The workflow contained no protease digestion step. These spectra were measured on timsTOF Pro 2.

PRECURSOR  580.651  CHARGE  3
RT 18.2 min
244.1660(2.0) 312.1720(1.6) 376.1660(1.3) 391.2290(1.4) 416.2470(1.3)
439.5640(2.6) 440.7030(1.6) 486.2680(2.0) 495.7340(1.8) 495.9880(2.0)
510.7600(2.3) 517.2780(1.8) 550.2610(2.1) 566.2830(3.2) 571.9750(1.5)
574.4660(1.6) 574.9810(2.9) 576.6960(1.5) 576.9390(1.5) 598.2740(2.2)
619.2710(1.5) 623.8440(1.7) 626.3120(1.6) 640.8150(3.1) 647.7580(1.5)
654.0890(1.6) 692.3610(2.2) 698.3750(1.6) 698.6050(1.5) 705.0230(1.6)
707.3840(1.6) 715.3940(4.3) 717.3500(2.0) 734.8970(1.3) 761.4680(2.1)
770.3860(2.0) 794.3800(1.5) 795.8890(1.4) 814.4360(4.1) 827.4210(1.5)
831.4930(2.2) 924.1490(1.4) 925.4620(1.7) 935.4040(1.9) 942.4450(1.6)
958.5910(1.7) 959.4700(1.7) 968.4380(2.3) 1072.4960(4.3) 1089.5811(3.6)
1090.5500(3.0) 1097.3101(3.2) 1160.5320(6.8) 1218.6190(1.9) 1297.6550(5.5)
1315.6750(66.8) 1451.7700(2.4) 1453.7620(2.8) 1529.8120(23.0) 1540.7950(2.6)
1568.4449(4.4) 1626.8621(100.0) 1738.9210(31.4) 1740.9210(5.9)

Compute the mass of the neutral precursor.
1738.931 Da = 3 × (m/z − 1.00728).

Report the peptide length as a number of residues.
Peptide length = 15 residues.

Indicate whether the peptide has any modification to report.
None to report.

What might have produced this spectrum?
LPTLPEEEAKQLFPK (confident)

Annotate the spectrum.
y2: 244.1660
y3: 391.2290
y7++: 416.2470
int QLFP: 486.2680
p-NH3+++: 574.9810
y7: 831.4930
y9: 1089.5811
b10-H2O: 1090.5500
y10: 1218.6190
y11-H2O: 1297.6550
y11: 1315.6750
y13: 1529.8120
y14: 1626.8621

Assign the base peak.
Peak m/z 1626.8621 -> y14: the last 14 residues (PTLPEEEAKQLFPK), charge 1+.

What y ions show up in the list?
y2, y3, y7, y9, y10, y11, y13 and y14.

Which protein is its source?
Peroxiredoxin-6 (Prdx6, O35244), residues 190 to 204.

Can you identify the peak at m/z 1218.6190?
The ion at m/z 1218.6190 is y10, corresponding to the last 10 residues (EEEAKQLFPK), charge 1+.